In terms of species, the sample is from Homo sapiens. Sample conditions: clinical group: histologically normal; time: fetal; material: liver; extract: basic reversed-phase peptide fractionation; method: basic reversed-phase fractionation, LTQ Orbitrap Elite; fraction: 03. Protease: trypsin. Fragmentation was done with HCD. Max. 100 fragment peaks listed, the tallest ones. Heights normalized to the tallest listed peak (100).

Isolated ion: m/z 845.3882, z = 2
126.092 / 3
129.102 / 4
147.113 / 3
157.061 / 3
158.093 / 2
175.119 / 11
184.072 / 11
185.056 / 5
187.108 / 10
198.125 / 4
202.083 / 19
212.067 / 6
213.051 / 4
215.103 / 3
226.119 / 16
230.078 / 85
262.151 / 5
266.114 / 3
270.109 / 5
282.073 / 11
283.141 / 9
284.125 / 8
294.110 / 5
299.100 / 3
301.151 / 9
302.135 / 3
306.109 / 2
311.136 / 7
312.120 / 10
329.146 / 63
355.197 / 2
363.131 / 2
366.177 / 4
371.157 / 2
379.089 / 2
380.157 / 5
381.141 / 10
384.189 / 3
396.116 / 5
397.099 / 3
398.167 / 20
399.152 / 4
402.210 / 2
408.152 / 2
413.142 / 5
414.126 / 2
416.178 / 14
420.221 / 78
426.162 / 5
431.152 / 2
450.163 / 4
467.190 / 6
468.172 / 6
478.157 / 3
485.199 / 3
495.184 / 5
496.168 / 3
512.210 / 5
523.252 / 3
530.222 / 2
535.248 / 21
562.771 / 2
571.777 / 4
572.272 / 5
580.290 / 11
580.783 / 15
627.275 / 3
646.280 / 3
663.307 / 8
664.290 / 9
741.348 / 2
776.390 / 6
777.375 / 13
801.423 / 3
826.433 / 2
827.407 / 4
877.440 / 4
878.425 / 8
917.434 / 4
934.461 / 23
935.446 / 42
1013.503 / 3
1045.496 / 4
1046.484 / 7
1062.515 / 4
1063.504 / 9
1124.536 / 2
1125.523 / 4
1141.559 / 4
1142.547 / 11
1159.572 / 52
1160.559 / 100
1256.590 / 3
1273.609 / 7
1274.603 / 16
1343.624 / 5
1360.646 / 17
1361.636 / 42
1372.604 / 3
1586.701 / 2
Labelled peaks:
  175.12 y1 +R
  262.15 y2 +S
  420.22 y4 +GT
  535.25 y5 +D
  664.29 y6 +Q(deam)
  777.38 y7 +L
  878.43 y8 +T
  935.45 y9 +G
  1063.50 y10 +Q
  1160.56 y11 +P
  580.78 y11^2
  1274.60 y12 +N
  1361.64 y13 +S
  230.08 b2 +ND
  329.15 b3 +V
  416.18 b4 +S
  530.22 b5 +N
  627.28 b6 +P
  158.09 y1-NH3
  402.21 y4-H2O
  646.28 y6-H2O
  917.43 y9-H2O
  1045.50 y10-H2O
  1046.48 y10-NH3
  523.25 y10-H2O^2
  1142.55 y11-H2O
  571.78 y11-H2O^2
  572.27 y11-NH3^2
  1256.59 y12-H2O
  1343.62 y13-H2O
  212.07 b2-H2O
  213.05 b2-NH3
  311.14 b3-H2O
  312.12 b3-NH3
  398.17 b4-H2O
  399.15 b4-NH3
  512.21 b5-H2O
  202.08 a2
  301.15 a3
  187.11 internal-VS
  198.13 internal-PQ-CO
  215.10 internal-DV
  226.12 internal-PQ
  283.14 internal-PQG
  284.13 internal-DVS-H2O
  302.14 internal-DVS
  384.19 internal-PQGT
Ranked matches:
- NDVSNPQGTLQ(deam)DGTSR (very likely, 85%)
- NDVSNPQ(deam)GTLQDGTSR (long shot, 15%)
Cleavages seen: 13 of 15
Protein's organism: Homo sapiens
Observed mass: 1688.762 Da
Residues the ladder does not order: N1-D2, G13-T14